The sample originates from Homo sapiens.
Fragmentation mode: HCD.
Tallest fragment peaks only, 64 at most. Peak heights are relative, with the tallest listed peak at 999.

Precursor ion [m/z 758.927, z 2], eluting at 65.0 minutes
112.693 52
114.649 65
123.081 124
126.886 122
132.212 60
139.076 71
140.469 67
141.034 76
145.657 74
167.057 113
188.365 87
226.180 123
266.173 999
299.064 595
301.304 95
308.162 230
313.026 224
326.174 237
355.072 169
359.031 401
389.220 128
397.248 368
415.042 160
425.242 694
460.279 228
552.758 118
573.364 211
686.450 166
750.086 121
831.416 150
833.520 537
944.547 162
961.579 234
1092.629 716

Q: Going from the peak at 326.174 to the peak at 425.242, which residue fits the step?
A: They sit 99.068 apart, and that matches valine (V) (residue mass 99.068).

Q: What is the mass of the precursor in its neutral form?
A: 1515.839 Da, i.e. (m/z − 1.00728) × 2.

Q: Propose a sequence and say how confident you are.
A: (-17.03)-QTIVMQFILELAK (firm)

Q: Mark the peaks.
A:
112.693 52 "unassigned"
114.649 65 "unassigned"
123.081 124 "unassigned"
126.886 122 "unassigned"
132.212 60 "unassigned"
139.076 71 "unassigned"
140.469 67 "unassigned"
141.034 76 "unassigned"
145.657 74 "unassigned"
167.057 113 "unassigned"
188.365 87 "unassigned"
226.180 123 "unassigned"
266.173 999 "unassigned"
299.064 595 "unassigned"
301.304 95 "unassigned"
308.162 230 "b3-H2O"
313.026 224 "unassigned"
326.174 237 "b3"
355.072 169 "unassigned"
359.031 401 "unassigned"
389.220 128 "QFI internal"
397.248 368 "a4"
415.042 160 "unassigned"
425.242 694 "b4"
460.279 228 "y4"
552.758 118 "unassigned"
573.364 211 "y5"
686.450 166 "y6"
750.086 121 "unassigned"
831.416 150 "b7"
833.520 537 "y7"
944.547 162 "y8-NH3"
961.579 234 "y8"
1092.629 716 "y9"

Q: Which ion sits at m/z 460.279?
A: m/z 460.279 is labelled y4, which refers to the last 4 residues (ELAK), charge 1+.